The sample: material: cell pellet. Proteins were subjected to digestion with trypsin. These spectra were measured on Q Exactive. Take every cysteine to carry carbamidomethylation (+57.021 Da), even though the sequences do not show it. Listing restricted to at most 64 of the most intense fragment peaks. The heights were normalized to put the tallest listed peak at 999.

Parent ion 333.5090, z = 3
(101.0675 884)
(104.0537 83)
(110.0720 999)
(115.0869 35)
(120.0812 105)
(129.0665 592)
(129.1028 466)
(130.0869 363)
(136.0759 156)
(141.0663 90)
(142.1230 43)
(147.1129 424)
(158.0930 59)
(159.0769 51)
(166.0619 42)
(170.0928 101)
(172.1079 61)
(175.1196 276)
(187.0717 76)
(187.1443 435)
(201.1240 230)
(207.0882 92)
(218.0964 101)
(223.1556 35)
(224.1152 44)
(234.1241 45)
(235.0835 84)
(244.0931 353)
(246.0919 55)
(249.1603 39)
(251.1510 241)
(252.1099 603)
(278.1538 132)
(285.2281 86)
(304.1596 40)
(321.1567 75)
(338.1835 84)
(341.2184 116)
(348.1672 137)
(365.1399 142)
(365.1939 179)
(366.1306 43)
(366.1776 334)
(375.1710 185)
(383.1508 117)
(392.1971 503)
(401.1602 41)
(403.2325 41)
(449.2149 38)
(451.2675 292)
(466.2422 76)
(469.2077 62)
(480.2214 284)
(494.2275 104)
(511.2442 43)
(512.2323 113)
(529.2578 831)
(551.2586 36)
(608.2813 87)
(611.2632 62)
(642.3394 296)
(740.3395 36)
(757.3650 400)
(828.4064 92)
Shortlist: {"LGADLHNMK": "confident, 99%"}
PTMs: none; Formula: C42H71N13O13S; Calculated mass: 997.5015 Da; Backbone bonds with an ion: 7 of 8; Order not fixed by the main ion series: L1-G2
Identified fragments: 147.1129: y(1); 278.1538: y(2); 392.1971: y(3); 529.2578: y(4); 642.3394: y(5); 757.3650: y(6); 828.4064: y(7); 304.1596: b(6)^2; 129.1028: y(1)-H2O; 130.0869: y(1)-NH3; 375.1710: y(3)-NH3; 511.2442: y(4)-H2O; 512.2323: y(4)-NH3; 740.3395: y(6)-NH3; 244.0931: int(GAD); 365.1939: int(LHN); 366.1776: int(DLH); 383.1508: int(HNM); 480.2214: int(DLHN); 104.0537: immonium M; 110.0720: immonium H